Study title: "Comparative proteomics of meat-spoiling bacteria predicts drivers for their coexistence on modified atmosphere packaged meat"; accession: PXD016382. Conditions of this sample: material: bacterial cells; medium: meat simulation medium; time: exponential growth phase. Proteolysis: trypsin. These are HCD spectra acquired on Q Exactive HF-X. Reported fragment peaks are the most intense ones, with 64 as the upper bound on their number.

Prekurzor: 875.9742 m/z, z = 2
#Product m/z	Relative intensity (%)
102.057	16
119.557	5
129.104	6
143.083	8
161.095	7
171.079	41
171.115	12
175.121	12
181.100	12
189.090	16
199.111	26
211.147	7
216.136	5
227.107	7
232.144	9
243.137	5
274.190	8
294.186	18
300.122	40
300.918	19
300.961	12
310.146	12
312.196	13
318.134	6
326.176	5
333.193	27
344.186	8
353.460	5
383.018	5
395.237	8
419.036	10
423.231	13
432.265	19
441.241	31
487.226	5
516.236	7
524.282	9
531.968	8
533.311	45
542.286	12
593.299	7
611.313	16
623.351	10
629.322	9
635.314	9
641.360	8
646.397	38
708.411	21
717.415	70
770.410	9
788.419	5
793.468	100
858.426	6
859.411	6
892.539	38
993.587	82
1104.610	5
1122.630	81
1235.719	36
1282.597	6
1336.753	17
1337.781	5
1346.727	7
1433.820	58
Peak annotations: 793.468 (y7), 993.587 (y9), 1122.630 (y10), 717.415 (y13^2), 1433.820 (y13), 533.311 (y5), 171.079 (b2-H2O), 300.122 (b3-H2O), 646.397 (y6), 892.539 (y8), 1235.719 (y11), 441.241 (EPTL internal), 333.193 (y3), 199.111 (PT internal), 708.411 (y13-H2O^2), 432.265 (y4), 294.186 (PTL-H2O internal), 189.090 (b2), 102.057 (imm. E), 611.313 (b6-H2O), 312.196 (PTL internal), 542.286 (PTLET internal), 171.115 (PT-CO internal), 181.100 (PT-H2O internal), 175.121 (y1), 232.144 (y2), 629.322 (b6), 344.186 (TLE internal), 641.360 (PTLETV internal), 227.107 (EP internal), 516.236 (b5), 161.095 (a2), 859.411 (b8), 318.134 (b3), 326.176 (TLE-H2O internal), 243.137 (LE internal)
ID: STEPTLETVFLTVTGR
Confidence in the match: secure, 99%
Modifications: none
Molecular formula: C77H127N19O27
Precursor mass error: +10.8 ppm
Share of listed intensity explained: 81%
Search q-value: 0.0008
Observed mass: 1749.934 Da
Order taken from the database: S1-T2, P4-T5